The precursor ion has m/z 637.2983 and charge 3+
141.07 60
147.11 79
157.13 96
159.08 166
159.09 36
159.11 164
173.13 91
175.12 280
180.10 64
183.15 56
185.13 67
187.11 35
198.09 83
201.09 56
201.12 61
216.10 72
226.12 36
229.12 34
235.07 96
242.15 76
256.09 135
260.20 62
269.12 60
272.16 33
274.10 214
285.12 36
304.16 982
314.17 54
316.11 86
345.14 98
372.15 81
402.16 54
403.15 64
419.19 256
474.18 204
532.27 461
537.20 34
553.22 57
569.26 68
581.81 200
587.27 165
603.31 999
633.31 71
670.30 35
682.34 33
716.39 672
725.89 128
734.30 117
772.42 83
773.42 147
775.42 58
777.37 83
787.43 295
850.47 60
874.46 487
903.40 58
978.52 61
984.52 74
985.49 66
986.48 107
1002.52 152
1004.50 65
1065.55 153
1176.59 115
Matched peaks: y1 +R (175.12), y2 +E (304.16), y3 +D (419.19), y4 +L (532.27), y5 +A (603.31), y6 +L (716.39), y7 +A (787.43), y8 +S (874.46), y9 +Q (1002.52), y11 +SS (1176.59), b2 +AS (159.08), b3 +D (274.10), b4 +A (345.14), b5 +E (474.18), b6 +I (587.27), b7 +M[Oxidation] (734.30), y3-NH3 (402.16), y9-NH3 (985.49), b2-H2O (141.07), b3-H2O (256.09), b6-H2O (569.26), b7-CH4SO (670.30), int(AL-CO) (157.13), int(AL) (185.13), int(SQ-H2O) (198.09), int(AE) (201.09), int(LD-CO) (201.12), int(SQ) (216.10), int(LD) (229.12), int(M[Oxidation]S) (235.07), int(SAL) (272.16), int(AEI) (314.17), int(DAE) (316.11), int(SDAE) (403.15)
Potential peptides:
1. ASDAEIM[Oxidation]SSQSALALDER (near certain, 99%)
Elemental formula: C76H128N22O33S
Monoisotopic mass: 1908.8735 Da
Bonds covered: 15 of 17
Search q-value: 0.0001
From protein: Microtubule-associated protein 1B (Map1b, P15205)
Protein positions: 1470-1487
Organism: Rattus norvegicus
Precursor neutral mass: 1908.873 Da

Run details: The sample analysed here came from Rattus norvegicus. Recorded for this sample: material: beta cell line (insulinoma cells); extract: anti-FLAG co-immunoprecipitate, on-bead tryptic digest. Peptides were produced with trypsin as the protease. Instrument: Q Exactive; fragmentation: HCD.